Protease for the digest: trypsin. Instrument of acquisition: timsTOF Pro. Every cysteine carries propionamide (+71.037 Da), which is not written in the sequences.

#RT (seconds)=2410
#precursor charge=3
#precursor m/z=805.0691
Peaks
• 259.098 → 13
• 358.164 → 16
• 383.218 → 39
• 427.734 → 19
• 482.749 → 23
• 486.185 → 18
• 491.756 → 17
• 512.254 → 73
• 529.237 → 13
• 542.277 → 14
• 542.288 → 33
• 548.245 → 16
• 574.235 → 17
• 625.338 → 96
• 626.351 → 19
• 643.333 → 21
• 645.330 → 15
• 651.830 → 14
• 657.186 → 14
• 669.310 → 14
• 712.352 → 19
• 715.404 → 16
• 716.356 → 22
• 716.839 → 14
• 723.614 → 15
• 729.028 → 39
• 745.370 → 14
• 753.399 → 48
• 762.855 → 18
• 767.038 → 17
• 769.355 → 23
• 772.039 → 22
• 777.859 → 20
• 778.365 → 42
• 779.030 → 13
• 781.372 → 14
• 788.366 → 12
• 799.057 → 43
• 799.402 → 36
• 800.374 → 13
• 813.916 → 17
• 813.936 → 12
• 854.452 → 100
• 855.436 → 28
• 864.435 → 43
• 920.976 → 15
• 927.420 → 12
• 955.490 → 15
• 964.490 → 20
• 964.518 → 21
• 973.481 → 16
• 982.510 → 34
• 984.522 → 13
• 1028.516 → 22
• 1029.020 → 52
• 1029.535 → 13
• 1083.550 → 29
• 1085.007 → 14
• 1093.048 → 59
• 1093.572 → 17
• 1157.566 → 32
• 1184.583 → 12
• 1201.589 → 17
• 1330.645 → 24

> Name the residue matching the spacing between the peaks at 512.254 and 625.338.
The gap comes to 113.084. The residue that fits is leucine or isoleucine (L/I), residue mass 113.084.

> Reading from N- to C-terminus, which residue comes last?
It is arginine (R).

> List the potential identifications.
1. VEEESITKGDLETQTQLEHAR	firm, 99%

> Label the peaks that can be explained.
y3	383.22
y4	512.25
y5	625.34
y6	753.40
y7	854.45
y7(2+)	427.73
y8	982.51
y8(2+)	491.76
y9	1083.55
y9(2+)	542.28
y18(2+)	1028.52
y19(2+)	1093.05
y19(3+)	729.03
y20(2+)	1157.57
y20(3+)	772.04
b3	358.16
b5	574.24
b7	788.37
b9	973.48
b11	1201.59
b12	1330.65
b13(2+)	716.36
y8-H2O	964.49
y8-H2O(2+)	482.75
y12-NH3(2+)	712.35
y15-NH3(2+)	855.44
b6-H2O	669.31
b9-H2O	955.49
b11-NH3	1184.58
precursor-H2O(3+)	799.06
precursor-NH3(3+)	799.40
y18(2+) 13C	1029.02